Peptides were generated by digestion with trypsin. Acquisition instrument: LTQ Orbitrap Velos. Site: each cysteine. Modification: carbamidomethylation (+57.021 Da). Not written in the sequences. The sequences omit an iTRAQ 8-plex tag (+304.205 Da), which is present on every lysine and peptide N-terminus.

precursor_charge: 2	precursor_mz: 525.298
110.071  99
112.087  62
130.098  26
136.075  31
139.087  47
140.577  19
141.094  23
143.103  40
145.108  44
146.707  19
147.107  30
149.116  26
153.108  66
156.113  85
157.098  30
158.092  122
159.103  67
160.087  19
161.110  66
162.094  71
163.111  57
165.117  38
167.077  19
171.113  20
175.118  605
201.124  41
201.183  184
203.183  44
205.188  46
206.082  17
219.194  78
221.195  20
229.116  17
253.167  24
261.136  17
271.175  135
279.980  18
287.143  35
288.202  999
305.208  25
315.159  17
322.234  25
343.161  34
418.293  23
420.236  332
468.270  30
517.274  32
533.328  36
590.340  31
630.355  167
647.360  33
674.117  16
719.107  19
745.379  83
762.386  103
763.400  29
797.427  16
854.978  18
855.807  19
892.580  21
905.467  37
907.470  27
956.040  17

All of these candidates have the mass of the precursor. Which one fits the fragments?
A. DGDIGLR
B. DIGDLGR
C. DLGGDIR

It's C: DLGGDIR.

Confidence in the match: 0.98
Fragment ions:
m/z 112.087: imm. R-17
m/z 158.092: y1-17
m/z 171.113: int LG
m/z 175.118: y1
m/z 201.124: int DI-28
m/z 229.116: int DI
m/z 271.175: y2-17
m/z 288.202: y2
m/z 343.161: int LGGD
m/z 420.236: b1
m/z 517.274: y5
m/z 533.328: b2
m/z 590.340: b3
m/z 630.355: y6
m/z 647.360: b4
m/z 762.386: b5